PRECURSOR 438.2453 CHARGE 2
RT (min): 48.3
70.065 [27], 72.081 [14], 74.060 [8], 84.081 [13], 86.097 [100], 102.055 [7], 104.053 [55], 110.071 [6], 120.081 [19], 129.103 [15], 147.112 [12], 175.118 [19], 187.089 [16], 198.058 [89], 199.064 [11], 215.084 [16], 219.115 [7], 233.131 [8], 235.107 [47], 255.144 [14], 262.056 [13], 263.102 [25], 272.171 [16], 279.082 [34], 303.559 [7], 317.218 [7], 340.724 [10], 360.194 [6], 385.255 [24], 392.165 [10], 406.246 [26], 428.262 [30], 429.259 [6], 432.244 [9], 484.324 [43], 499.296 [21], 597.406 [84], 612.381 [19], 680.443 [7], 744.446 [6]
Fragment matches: 175.118 -> y1 +R | 272.171 -> y2 +P | 385.255 -> y3 +L | 484.324 -> y4 +V | 597.406 -> y5 +L | 744.446 -> y6 +M(+15.99) | 279.082 -> b2 +MM(+15.99) | 392.165 -> b3 +L | 255.144 -> y2-17 | 680.443 -> y6-64 | 215.084 -> b2-64 | 406.246 -> prec-64^2+ | 360.194 -> M(+15.99)LV internal | 70.065 -> imm(P) | 72.081 -> imm(V) | 86.097 -> imm(L/I) | 104.053 -> imm(M)
What it could be:
1) MM(+15.99)LVLPR (fairly high)
PTMs: oxidation on M2
Formula: C38H70N10O9S2
Precursor error: -0.9 ppm
Explained intensity: 55%
Protein's organism: Bos taurus
Residues whose order the peaks leave open: none

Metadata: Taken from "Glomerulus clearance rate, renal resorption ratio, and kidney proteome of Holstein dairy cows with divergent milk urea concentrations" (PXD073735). Source species: Bos taurus. Recorded for this sample: strain: German Holstein; material: kidney cortex and medulla; medium: total mixed ration, 15% crude protein. Cleaved with trypsin. Acquisition was done on Q Exactive HF.